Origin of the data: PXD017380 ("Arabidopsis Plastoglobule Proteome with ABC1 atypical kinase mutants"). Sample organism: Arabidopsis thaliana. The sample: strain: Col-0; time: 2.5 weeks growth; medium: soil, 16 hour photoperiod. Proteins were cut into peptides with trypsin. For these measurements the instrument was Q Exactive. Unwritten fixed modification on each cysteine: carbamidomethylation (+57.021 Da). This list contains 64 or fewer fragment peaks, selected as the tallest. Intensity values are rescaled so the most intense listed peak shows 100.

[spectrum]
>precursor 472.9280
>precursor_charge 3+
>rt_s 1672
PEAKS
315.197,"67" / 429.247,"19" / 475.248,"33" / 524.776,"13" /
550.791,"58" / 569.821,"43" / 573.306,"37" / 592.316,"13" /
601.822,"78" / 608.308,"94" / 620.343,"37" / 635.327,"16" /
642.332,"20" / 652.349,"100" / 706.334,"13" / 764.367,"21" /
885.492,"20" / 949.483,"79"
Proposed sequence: ITGPVGKEMLM[+15.9949]PK [low]; ITGPVGKEM[+15.9949]LMPK [very low]; LTGPVGKEM[+15.9949]LMPK [very low]
Matched peaks under the best match: 635.327 -> y(5), 764.367 -> y(6), 949.483 -> y(8), 475.248 -> y(8)++, 524.776 -> y(9)++, 573.306 -> y(10)++, 601.822 -> y(11)++, 652.349 -> y(12)++, 885.492 -> y(8)-CH4SO, 569.821 -> y(11)-CH4SO++, 620.343 -> y(12)-CH4SO++, 642.332 -> int PVGKEM